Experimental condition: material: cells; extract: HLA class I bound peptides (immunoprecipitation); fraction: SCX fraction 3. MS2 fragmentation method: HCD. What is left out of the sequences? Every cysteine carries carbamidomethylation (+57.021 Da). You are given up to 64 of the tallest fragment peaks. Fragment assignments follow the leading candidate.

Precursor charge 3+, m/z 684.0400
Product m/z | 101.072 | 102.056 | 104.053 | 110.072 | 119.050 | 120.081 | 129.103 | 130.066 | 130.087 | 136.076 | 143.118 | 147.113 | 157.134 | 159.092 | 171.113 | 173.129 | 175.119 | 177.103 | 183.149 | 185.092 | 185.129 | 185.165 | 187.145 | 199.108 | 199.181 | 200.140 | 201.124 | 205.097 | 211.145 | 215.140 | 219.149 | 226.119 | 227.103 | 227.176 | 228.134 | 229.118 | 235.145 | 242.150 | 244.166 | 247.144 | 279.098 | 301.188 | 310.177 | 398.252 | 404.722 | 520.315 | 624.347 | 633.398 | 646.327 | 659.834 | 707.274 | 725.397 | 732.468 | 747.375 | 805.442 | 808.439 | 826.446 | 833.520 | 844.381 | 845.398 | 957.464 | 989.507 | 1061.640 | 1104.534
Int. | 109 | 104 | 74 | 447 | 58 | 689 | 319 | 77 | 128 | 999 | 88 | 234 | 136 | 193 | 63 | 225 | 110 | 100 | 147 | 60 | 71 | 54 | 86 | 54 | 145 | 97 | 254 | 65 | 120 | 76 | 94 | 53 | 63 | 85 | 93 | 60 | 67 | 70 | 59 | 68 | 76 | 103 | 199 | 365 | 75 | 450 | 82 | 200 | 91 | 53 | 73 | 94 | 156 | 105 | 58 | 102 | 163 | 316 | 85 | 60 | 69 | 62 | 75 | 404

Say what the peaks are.
y1 +K (147.113), y2 +Y (310.177), y4 +PI (520.315), y5 +L (633.398), y6 +V (732.468), y7 +T (833.520), b3 +RLQ (398.252), b5 +PQ(+0.98) (624.347), b6 +T (725.397), b7 +T (826.446), b8 +Y (989.507), b9 +D (1104.534), b11^2 +IT (659.834), y1-H2O (129.103), y1-NH3 (130.087), b7-H2O (808.439), b7-H2O^2 (404.722), b14-H2O^2 (805.442), internal TV-CO (173.129), internal LP-CO (183.149), internal IT-CO (187.145), internal PQ(+0.98)-CO (199.108), internal TV (201.124), internal LP (211.145), internal IT (215.140), internal QP (226.119), internal PQ(+0.98) (227.103), internal DI (229.118), internal LQ (242.150), internal YD (279.098), imm Q (101.072), imm Y (136.076)

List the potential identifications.
RLQPQ(+0.98)TTYDITVLPIYK
Match probability: 90%

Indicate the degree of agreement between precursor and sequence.
A theoretical m/z of 684.0455 puts the error at -8.0 ppm.

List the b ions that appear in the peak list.
b3, b5, b6, b7, b8, b9 and b11.

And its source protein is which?
Collagen alpha-1(XII) chain (COL12A1, Q99715), residues 1054 to 1070.

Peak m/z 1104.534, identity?
Ion b9 is the peak at m/z 1104.534: the first 9 residues (RLQPQTTYD), charge 1+.